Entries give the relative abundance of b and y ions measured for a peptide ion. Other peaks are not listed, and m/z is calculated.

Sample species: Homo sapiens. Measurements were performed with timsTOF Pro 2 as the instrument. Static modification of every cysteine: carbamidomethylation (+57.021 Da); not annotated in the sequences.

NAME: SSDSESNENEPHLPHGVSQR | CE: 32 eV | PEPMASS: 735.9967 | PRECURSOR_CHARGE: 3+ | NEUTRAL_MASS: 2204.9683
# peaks
377.130	615 b4
390.210	351 y3
447.251	298 y8++
489.278	437 y4
506.173	509 b5
564.307	399 y10++
593.205	768 b6
685.850	999 y12++
750.371	365 y13++
780.411	653 y7
807.393	768 y14++
850.909	557 y15++
915.430	423 y16++
1016.459	370 y18++
1079.376	447 b10
1127.607	274 y10

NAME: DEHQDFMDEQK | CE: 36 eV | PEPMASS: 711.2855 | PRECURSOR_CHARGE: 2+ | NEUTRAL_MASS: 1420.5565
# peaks
382.136	436 b3
404.214	291 y3
510.194	999 b4
519.241	886 y4
625.221	530 b5
650.281	779 y5
772.290	760 b6
797.350	628 y6
903.330	295 b7
912.377	478 y7
1018.357	122 b8
1040.435	600 y8
1147.400	798 b9
1177.494	206 y9
1275.458	169 b10

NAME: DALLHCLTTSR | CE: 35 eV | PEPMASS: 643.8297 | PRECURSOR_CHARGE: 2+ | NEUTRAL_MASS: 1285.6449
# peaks
300.155	572 b3
363.199	621 y3
464.246	184 y4
550.298	760 b5
577.330	631 y5
710.329	278 b6
737.361	999 y6
823.413	283 b7
874.420	959 y7
924.461	323 b8
987.504	815 y8
1025.508	259 b9
1112.541	263 b10

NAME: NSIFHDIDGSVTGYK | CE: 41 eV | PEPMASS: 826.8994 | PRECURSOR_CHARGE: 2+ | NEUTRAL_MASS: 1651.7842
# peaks
315.166	846 b3
367.198	779 y3
468.245	417 y4
599.294	435 b5
654.346	772 y6
711.367	502 y7
826.394	496 y8
827.405	754 b7
939.478	398 y9
942.432	484 b8
999.453	999 b9
1054.505	564 y10
1191.564	270 y11
1338.632	600 y12